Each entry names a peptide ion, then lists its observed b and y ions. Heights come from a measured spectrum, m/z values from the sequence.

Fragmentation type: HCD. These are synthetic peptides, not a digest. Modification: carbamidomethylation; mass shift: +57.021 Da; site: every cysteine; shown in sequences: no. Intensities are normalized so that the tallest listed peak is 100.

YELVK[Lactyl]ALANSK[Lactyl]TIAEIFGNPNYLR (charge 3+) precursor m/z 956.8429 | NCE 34
175.1190:49 y1
288.2030:13 y2
293.1132:35 b2
406.1973:31 b3
662.3621:52 y5
705.3818:11 b5
776.4050:46 y6
776.4189:46 b6
833.4265:100 y7
889.5029:10 b7
980.4948:87 y8
1093.5789:39 y9
1222.6215:37 y10
1293.6586:47 y11
1507.7904:13 y13

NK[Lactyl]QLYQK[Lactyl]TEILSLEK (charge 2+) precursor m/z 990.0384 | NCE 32
147.1128:25 y1
276.1554:29 y2
315.1663:100 b2
389.2395:4 y3
443.2249:64 b3
476.2715:34 y4
556.3090:35 b4
589.3555:19 y5
702.4396:16 y6
712.3876:2 y11 2+
831.4822:16 y7
847.4308:9 b6
916.9857:5 b14 2+
932.5299:27 y8
1047.5469:4 b7
1132.6460:19 y9
1260.7046:13 y10
1277.6372:1 b9
1390.7213:1 b10
1423.7679:29 y11
1536.8519:10 y12
1664.9105:8 y13

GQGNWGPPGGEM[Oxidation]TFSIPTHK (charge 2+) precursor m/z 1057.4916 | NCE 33
147.1128:9 y1
186.0873:20 b2
284.1717:27 y2
385.2194:7 y3
482.2722:100 y4
543.2310:12 b5
682.3882:9 y6
757.8690:38 y14 2+
930.5043:9 y8
1320.6252:9 y12
1417.6780:22 y13
1514.7308:18 y14
1571.7522:12 y15

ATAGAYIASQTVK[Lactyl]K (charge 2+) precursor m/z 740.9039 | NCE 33
147.1128:9 y1
173.0921:16 b2
244.1292:4 b3
301.1506:23 b4
347.2289:48 y2
372.1878:19 b5
446.2973:13 y3
535.2511:10 b6
547.3450:17 y4
555.3137:1 y9 2+
648.3351:3 b7
675.4036:9 y5
719.3723:2 b8
762.4356:47 y6
833.4727:100 y7
946.5568:69 y8
1109.6201:69 y9
1180.6572:12 y10
1237.6787:25 y11
1308.7158:13 y12

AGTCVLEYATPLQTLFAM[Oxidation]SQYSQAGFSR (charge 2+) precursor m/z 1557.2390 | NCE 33
175.1190:51 y1
262.1510:32 y2
537.2780:88 y5
665.3365:43 y6
752.3686:100 y7
915.4319:37 y8
1130.5225:74 y10
1348.5950:66 y12

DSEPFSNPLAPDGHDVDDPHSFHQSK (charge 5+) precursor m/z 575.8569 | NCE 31
147.1128:7 y1
203.0663:13 b2
234.1448:5 y2
245.1258:6 y6 3+
332.1089:3 b3
362.2034:10 y3
435.7145:14 y7 2+
471.2127:1 y12 3+
484.2408:100 y8 2+
499.2623:4 y4
541.7543:1 y9 2+
574.2485:2 y15 3+
606.5994:6 y16 3+
630.2785:9 y17 3+
646.3307:4 y5
648.8020:1 y11 2+
663.2620:2 b6
700.3241:7 y19 3+
706.3155:2 y12 2+
733.3628:22 y6
738.3384:22 y20 3+
774.8449:1 y13 2+
777.3050:6 b7
790.3366:1 b15 2+
803.3557:5 y14 2+
860.8691:2 y15 2+
870.4217:3 y7
874.3577:3 b8
909.3955:8 y16 2+
910.3881:4 b25 3+
944.9141:5 y17 2+
967.4744:10 y8
987.4418:1 b9
1003.4241:1 b19 2+
1082.5013:3 y9
1197.5283:2 y10
1257.5333:1 b23 2+
1296.5967:1 y11